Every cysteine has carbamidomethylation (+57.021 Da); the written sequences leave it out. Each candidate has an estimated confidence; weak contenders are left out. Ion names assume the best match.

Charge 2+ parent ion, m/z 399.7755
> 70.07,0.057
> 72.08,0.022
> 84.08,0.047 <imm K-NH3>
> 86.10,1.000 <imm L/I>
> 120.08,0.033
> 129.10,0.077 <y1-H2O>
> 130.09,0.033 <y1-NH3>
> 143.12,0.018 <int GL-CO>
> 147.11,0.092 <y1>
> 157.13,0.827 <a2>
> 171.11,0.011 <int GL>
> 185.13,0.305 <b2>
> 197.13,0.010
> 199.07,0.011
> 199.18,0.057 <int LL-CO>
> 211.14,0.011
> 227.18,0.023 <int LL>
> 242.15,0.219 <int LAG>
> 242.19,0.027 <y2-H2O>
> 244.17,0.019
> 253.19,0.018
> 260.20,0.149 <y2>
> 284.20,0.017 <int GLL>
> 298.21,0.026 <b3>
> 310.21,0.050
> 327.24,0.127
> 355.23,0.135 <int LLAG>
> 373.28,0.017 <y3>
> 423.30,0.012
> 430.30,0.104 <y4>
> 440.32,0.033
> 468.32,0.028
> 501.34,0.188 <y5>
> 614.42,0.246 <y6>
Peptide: ALLAGLLK, probability 99%
Elemental formula: C38H71N9O9
Mass error: -1.3 ppm
Backbone bonds with an ion: 6 of 7
Order not fixed by the main ion series: A1-L2

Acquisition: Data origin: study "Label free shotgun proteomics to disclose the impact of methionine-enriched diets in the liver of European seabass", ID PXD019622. Sample species: Dicentrarchus labrax. Liver protein extracted in urea/thiourea/CHAPS, 2-D cleanup, SP3 preparation, Trypsin/LysC digestion; nanoLC on 50 cm C18 EASY-Spray column coupled to Q Exactive, positive DDA top-10 HCD; TOP3 precursor-intensity label-free quantification. Experimental condition: material: liver; time: 85 days of feeding. Proteolytic enzyme: trypsin. Instrument for these spectra: Q Exactive.